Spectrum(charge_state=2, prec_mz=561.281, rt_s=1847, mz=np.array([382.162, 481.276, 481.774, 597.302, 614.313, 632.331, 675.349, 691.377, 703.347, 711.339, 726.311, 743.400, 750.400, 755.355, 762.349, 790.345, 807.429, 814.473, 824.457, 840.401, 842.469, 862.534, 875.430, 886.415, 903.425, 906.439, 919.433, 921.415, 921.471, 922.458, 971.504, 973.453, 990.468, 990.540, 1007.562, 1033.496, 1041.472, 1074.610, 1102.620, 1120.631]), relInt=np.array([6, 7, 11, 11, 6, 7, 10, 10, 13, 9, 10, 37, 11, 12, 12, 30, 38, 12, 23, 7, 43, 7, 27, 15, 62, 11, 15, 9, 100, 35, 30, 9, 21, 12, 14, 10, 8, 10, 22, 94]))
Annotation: y6 750.400, y7 807.429, y8 921.471, b7 790.345, b8 903.425, b9 990.468, y9-NH3 1033.496, a7 762.349, a8 875.430
Best candidate: AENGDRFISL (almost certain)
Formula: C48H76N14O17; Protein's organism: Homo sapiens; Precursor neutral mass: 1120.547 Da

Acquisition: The sample is from Homo sapiens. Pleural effusion cells lysed; HLA class I complexes immunoprecipitated with W6/32 on Protein A resin, eluted with 10% acetic acid, filtered through a 5 kDa cutoff; Evosep One Whisper 20 SPD, timsTOF Pro 2 DDA with iRT peptides. Experimental condition: material: pleural effusion cells; clinical group: epithelioid malignant pleural mesothelioma; extract: HLA class I peptides (W6/32 immunoprecipitation). Was there a digestion step? No, the peptides were measured without protease treatment. The mass spectrometer was Bruker Daltonics timsTOF series.